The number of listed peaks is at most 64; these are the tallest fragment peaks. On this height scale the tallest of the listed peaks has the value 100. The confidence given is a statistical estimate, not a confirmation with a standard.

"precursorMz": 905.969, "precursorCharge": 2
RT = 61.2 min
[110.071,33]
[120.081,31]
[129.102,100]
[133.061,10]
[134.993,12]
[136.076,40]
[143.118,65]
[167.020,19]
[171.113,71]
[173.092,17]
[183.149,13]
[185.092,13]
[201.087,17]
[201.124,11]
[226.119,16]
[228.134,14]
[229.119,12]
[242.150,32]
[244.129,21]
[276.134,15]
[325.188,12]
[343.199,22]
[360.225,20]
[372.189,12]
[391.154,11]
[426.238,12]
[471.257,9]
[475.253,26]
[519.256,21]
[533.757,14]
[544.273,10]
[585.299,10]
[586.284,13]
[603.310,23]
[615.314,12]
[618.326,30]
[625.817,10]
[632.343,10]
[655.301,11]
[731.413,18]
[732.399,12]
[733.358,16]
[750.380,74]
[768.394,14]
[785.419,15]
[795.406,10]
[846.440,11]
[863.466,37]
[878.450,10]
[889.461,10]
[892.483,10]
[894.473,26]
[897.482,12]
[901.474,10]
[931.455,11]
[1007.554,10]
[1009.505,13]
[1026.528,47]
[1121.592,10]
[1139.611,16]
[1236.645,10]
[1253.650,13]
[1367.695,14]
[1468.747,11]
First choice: AVATTNNLYIFQDKVN (high, 99%)
Modifications: none
Chemical formula: C81H127N21O26
Bonds covered: 13 of 15
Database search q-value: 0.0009
From protein: Serine/threonine-protein phosphatase 2A 55 kDa regulatory subunit B alpha isoform (PPP2R2A, P63151)
Organism: Homo sapiens
Observed mass: 1809.923 Da
Order not fixed by the main ion series: A1-V2, K14-V15
Assigned peaks:
120.081 → imm F
133.061 → y(1)
136.076 → imm Y
143.118 → a(2)
171.113 → b(2)
173.092 → int AT
228.134 → int NL
242.150 → b(3)
244.129 → int DK
276.134 → int FQ
325.188 → b(4)-H2O
343.199 → b(4)
360.225 → y(3)
372.189 → int QDK
426.238 → b(5)-H2O
471.257 → int QDKV
475.253 → y(4)
519.256 → int FQDK
585.299 → y(5)-H2O
586.284 → y(5)-NH3
603.310 → y(5)
618.326 → y(10)-H2O(2+)
655.301 → b(7)-NH3
733.358 → y(6)-NH3
750.380 → y(6)
768.394 → b(8)-NH3
785.419 → b(8)
846.440 → y(7)-NH3
863.466 → y(7)
931.455 → b(9)-NH3
1009.505 → y(8)-NH3
1026.528 → y(8)
1121.592 → y(9)-H2O
1139.611 → y(9)
1253.650 → y(10)
1367.695 → y(11)
1468.747 → y(12)

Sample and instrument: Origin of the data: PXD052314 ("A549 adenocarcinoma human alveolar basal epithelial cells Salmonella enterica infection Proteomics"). Species listed for the study: Escherichia coli and Homo sapiens. The sample: strain: A549; material: cells. Undigested sample; no protease applied. For these measurements the instrument was Orbitrap Exploris 480 and fragmentation was done by HCD.